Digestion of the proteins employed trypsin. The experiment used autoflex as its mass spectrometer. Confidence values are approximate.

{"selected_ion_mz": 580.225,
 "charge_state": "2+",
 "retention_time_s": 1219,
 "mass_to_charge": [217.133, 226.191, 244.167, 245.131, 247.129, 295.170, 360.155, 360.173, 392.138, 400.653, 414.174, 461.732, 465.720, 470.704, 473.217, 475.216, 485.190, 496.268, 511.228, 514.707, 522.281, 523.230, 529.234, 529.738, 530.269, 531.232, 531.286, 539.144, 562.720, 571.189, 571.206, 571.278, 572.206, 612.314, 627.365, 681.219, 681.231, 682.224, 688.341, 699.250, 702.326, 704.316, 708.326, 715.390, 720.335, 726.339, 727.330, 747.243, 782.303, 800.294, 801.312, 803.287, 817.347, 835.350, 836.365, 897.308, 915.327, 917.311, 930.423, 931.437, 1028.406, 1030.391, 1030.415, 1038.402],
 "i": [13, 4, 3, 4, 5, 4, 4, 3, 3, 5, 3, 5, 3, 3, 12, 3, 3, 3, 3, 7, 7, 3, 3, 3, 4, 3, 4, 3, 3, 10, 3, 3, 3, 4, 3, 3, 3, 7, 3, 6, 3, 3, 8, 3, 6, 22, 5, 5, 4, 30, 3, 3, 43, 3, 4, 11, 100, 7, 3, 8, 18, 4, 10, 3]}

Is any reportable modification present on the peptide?
Yes, modified as follows: carbamidomethylation on C6 and phosphorylation on S7.

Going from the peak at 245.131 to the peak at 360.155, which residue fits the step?
That is a gap of 115.024, so it matches aspartate (D) (residue mass 115.027).

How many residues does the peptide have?
The peptide is 9 residues long.

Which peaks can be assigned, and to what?
244.167 is y2 +PK, 571.189 is y4 +C(cam)S(ph), 699.250 is y5 +Q, 800.294 is y6 +T, 400.653 is y6^2, 915.327 is y7 +D, 1028.406 is y8 +L, 514.707 is y8^2, 245.131 is b2 +ML, 360.155 is b3 +D, 473.217 is y4-H3PO4, 681.231 is y5-H2O, 682.224 is y5-NH3, 702.326 is y6-H3PO4, 782.303 is y6-H2O, 392.138 is y6-NH3^2, 817.347 is y7-H3PO4, 897.308 is y7-H2O, 930.423 is y8-H3PO4, 465.720 is y8-H3PO4^2, 217.133 is a2, 531.232 is precursor-H3PO4^2

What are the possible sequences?
MLDTQC(cam)S(ph)PK
Match probability: 0.99